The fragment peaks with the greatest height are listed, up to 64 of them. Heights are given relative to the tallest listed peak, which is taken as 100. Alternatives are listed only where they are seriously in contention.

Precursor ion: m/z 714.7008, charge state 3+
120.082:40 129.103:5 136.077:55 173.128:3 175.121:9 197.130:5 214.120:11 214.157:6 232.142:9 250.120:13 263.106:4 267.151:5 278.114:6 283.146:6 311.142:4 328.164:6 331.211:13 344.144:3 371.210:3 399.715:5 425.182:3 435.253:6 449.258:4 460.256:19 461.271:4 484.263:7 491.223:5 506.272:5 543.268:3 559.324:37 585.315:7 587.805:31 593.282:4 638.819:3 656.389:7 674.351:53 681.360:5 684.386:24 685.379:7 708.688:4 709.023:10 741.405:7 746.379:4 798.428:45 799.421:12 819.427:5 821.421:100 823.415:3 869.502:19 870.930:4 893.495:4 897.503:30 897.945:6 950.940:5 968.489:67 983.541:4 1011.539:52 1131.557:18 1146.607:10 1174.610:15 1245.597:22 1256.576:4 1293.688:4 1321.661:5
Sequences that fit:
1. ARQQTVGGVNYFFDVEVGR, probability 90%
Modifications: none
Precursor error: +7.1 ppm
Bond coverage: 15 of 18
Source protein: Cystatin-SN (CST1, P01037)
Position in protein: 73-91
Order not shown by the fragments: A1-Q4
Fragment assignments: Imm-F = 120.082, Imm-Y = 136.077, y1 = 175.121, VN internal = 214.120, y2 = 232.142, NY-CO internal = 250.120, FD internal = 263.106, NY internal = 278.114, YF-CO internal = 283.146, YF internal = 311.142, GGVN internal = 328.164, y3 = 331.211, b7(2+) = 371.210, b8(2+) = 399.715, NYF internal = 425.182, b9(2+) = 449.258, y4 = 460.256, b4 = 484.263, b10(2+) = 506.272, y5 = 559.324, b5 = 585.315, b11(2+) = 587.805, a6 = 656.389, y6 = 674.351, b6 = 684.386, parent-NH3(3+) = 709.023, b7 = 741.405, b8 = 798.428, y7 = 821.421, a9 = 869.502, b9 = 897.503, y8 = 968.489, a10 = 983.541, b10 = 1011.539, y9 = 1131.557, a11 = 1146.607, b11 = 1174.610, y10 = 1245.597, b12 = 1321.661

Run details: The origin of the sample is Homo sapiens. The peptides come from proteins digested with trypsin. The peptide ions were fragmented by HCD.